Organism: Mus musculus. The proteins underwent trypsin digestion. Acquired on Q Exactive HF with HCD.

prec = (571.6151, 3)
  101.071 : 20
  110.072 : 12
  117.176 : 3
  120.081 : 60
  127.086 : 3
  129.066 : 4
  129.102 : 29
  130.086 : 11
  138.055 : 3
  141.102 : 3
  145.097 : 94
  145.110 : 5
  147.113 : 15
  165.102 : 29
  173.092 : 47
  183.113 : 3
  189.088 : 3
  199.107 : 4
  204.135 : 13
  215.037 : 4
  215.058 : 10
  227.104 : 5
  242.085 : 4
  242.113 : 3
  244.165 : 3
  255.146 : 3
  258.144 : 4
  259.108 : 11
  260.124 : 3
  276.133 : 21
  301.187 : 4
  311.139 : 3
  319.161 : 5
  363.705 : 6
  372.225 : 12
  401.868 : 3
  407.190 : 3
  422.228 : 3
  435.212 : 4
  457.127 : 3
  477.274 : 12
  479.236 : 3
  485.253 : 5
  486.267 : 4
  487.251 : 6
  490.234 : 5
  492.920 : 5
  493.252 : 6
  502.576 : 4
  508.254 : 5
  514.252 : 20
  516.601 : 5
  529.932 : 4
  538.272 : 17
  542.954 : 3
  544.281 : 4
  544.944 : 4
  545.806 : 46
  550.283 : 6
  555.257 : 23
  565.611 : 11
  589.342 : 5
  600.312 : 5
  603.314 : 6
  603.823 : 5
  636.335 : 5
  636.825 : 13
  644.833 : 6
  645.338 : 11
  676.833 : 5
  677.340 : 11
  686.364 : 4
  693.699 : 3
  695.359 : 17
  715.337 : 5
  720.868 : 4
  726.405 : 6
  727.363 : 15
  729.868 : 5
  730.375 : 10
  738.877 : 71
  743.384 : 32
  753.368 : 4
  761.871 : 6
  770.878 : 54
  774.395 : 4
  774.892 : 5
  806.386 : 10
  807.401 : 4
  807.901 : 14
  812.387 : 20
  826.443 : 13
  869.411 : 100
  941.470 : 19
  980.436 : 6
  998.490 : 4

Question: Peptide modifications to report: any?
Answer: Yes. Modification entry: oxidation on M5.

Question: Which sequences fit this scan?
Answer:
  TASTM(ox)DHARHGFLPR (99%)

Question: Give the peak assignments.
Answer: 589.342 (y5), 726.405 (y6), 363.705 (y6++), 477.274 (y8++), 545.806 (y9++), 603.314 (y10++), 676.833 (y11++), 727.363 (y12++), 770.878 (y13++), 514.252 (y13+++), 806.386 (y14++), 173.092 (b2), 260.124 (b3), 255.146 (y2-NH3), 644.833 (y11-CH4SO++), 695.359 (y12-CH4SO++), 738.877 (y13-CH4SO++), 761.871 (y13-H2O++), 774.395 (y14-CH4SO++), 242.113 (b3-H2O), 145.097 (a2), 550.283 (p-CH4SO+++), 565.611 (p-H2O+++), 422.228 (int. ARHG), 110.072 (immonium H), 120.081 (immonium F), 774.892 (y14-CH4SO++ isotope)